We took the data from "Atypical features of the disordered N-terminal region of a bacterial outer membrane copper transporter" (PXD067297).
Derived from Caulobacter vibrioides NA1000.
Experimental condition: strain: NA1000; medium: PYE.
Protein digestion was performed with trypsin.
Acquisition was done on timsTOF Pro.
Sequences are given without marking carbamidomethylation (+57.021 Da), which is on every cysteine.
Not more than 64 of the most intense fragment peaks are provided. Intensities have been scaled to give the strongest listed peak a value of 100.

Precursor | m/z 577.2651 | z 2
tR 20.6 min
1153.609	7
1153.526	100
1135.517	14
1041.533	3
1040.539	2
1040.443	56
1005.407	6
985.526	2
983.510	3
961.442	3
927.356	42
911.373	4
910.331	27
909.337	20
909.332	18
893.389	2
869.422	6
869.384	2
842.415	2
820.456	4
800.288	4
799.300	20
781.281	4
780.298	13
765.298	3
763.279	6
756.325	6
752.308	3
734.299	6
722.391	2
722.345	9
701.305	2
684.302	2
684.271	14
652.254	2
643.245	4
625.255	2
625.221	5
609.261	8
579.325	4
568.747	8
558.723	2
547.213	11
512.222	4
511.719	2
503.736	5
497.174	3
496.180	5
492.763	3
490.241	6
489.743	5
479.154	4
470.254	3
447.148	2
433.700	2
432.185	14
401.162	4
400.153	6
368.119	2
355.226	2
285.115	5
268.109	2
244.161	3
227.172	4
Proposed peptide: ILQDHDFHE
Chance of being right: 99%
Competing matches: n/a
Elemental formula: C51H72N14O17 | Intensity explained: 66% | Bonds covered: 8 of 8 | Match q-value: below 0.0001 | Cleavage: one end was not made by the enzyme | Order not shown by the fragments: none
Peaks accounted for:
1153.609	7 [unknown]
1153.526	100 [prec]
1135.517	14 [unknown]
1041.533	3 [unknown]
1040.539	2 [unknown]
1040.443	56 [y8]
1005.407	6 [unknown]
985.526	2 [unknown]
983.510	3 [unknown]
961.442	3 [unknown]
927.356	42 [y7]
911.373	4 [unknown]
910.331	27 [y7-NH3]
909.337	20 [y7-H2O]
909.332	18 [unknown]
893.389	2 [unknown]
869.422	6 [b7]
869.384	2 [unknown]
842.415	2 [unknown]
820.456	4 [unknown]
800.288	4 [unknown]
799.300	20 [y6]
781.281	4 [y6-H2O]
780.298	13 [unknown]
765.298	3 [unknown]
763.279	6 [unknown]
756.325	6 [unknown]
752.308	3 [unknown]
734.299	6 [unknown]
722.391	2 [unknown]
722.345	9 [b6]
701.305	2 [unknown]
684.302	2 [unknown]
684.271	14 [y5]
652.254	2 [unknown]
643.245	4 [unknown]
625.255	2 [unknown]
625.221	5 [unknown]
609.261	8 [unknown]
579.325	4 [unknown]
568.747	8 [prec-NH3 2+]
558.723	2 [unknown]
547.213	11 [y4]
512.222	4 [unknown]
511.719	2 [y8-H2O 2+]
503.736	5 [b8 2+]
497.174	3 [unknown]
496.180	5 [int QDHD]
492.763	3 [unknown]
490.241	6 [unknown]
489.743	5 [unknown]
479.154	4 [unknown]
470.254	3 [b4]
447.148	2 [unknown]
433.700	2 [unknown]
432.185	14 [y3]
401.162	4 [unknown]
400.153	6 [y6 2+]
368.119	2 [int DHD]
355.226	2 [unknown]
285.115	5 [y2]
268.109	2 [unknown]
244.161	3 [unknown]
227.172	4 [b2]